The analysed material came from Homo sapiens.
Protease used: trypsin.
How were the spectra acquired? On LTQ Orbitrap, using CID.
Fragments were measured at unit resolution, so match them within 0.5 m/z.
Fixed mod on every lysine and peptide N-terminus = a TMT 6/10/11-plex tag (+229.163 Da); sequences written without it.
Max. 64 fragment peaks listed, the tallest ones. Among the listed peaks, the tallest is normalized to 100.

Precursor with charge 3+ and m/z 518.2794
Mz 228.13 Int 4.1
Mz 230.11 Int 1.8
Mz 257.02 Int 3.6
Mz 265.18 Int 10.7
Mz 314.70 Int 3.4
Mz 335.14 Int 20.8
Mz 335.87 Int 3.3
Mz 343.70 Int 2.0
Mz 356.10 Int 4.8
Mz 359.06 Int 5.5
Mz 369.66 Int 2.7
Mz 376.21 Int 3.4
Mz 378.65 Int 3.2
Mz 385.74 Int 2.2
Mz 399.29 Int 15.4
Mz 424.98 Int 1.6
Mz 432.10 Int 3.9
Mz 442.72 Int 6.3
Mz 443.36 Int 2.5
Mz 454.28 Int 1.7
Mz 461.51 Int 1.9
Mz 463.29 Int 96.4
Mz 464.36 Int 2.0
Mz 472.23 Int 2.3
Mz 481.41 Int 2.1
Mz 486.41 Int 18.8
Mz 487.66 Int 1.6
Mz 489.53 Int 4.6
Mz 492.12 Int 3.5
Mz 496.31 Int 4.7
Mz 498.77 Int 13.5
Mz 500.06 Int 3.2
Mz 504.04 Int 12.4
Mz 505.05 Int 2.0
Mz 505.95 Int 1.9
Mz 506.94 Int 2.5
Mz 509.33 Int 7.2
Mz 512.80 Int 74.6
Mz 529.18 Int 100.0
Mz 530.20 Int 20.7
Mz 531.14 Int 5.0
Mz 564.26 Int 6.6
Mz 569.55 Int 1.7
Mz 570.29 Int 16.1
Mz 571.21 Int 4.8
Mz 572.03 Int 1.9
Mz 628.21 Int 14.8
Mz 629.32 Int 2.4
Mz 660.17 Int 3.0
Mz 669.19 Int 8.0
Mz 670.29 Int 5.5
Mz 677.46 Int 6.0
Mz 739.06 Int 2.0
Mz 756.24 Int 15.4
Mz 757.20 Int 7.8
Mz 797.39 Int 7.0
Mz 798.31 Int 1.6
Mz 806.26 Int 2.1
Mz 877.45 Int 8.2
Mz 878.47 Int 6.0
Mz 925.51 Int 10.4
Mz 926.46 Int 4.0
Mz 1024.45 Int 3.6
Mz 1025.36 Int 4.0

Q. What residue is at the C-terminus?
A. Residue: arginine (R).

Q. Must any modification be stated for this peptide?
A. Negative.

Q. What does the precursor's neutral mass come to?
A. 1551.816 Da [(m/z − 1.00728) × 3].

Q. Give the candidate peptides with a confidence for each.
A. GGPEVQQVPAGER - 99%

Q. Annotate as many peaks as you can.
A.
ion	m/z
y5	529.18
b7²⁺	463.29
b8²⁺	512.80
b5²⁺	335.14
y5 isotope	530.20
b4	570.29
b6²⁺	399.29
y7	756.24
y6	628.21
b8-H2O²⁺	504.04
y5²⁺	265.18
b7	925.51
b5	669.19
y7 isotope	757.20
b6	797.39
y8²⁺	442.72
b4 isotope	571.21
b7 isotope	926.46
y4	432.10
b8	1024.45
y9²⁺	492.12
y6²⁺	314.70
y7²⁺	378.65
y6 isotope	629.32
b6 isotope	798.31

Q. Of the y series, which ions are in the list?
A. y4, y5, y6, y7, y8 and y9.

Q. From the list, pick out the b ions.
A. b4, b5, b6, b7 and b8.

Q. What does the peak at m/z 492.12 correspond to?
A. The ion at m/z 492.12 is y9²⁺, corresponding to the last 9 residues (VQQVPAGER), charge 2+.

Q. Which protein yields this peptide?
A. Fatty acid synthase (FASN, P49327), residues 478 to 490.